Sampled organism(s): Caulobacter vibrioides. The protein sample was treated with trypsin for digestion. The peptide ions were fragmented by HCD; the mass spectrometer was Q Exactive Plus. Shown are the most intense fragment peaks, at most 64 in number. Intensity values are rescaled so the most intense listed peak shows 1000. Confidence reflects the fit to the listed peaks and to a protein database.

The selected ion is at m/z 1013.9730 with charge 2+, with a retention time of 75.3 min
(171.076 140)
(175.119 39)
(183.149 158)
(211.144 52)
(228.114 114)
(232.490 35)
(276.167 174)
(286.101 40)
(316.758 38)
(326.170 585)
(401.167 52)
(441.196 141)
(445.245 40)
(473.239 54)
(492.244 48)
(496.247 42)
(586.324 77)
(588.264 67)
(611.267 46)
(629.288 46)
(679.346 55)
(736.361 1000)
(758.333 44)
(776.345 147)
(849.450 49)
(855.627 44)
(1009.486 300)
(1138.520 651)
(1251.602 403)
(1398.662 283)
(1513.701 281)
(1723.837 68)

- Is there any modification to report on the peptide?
  Yes, list carbamidomethylation on C10.

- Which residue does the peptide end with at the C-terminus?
  The residue is arginine (R).

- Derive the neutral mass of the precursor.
  2025.931 Da; that is (m/z − 1.00728) times 2.

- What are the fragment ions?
  175.119 -> y1; 276.167 -> y2; 492.244 -> y4; 736.361 -> y6; 849.450 -> y7; 1009.486 -> y8; 1138.520 -> y9; 1251.602 -> y10; 1398.662 -> y11; 1513.701 -> y12; 1723.837 -> y14; 401.167 -> b4; 776.345 -> b7; 171.076 -> b2-H2O; 286.101 -> b3-H2O; 611.267 -> b6-H2O; 758.333 -> b7-H2O; 183.149 -> int(PL-CO); 211.144 -> int(PL); 326.170 -> int(DPL); 441.196 -> int(DPLD); 445.245 -> int(IPFS); 473.239 -> int(PLDF); 586.324 -> int(PLDFI)

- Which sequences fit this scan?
  STDPLDFIEC(cam)IPFSETR (99%)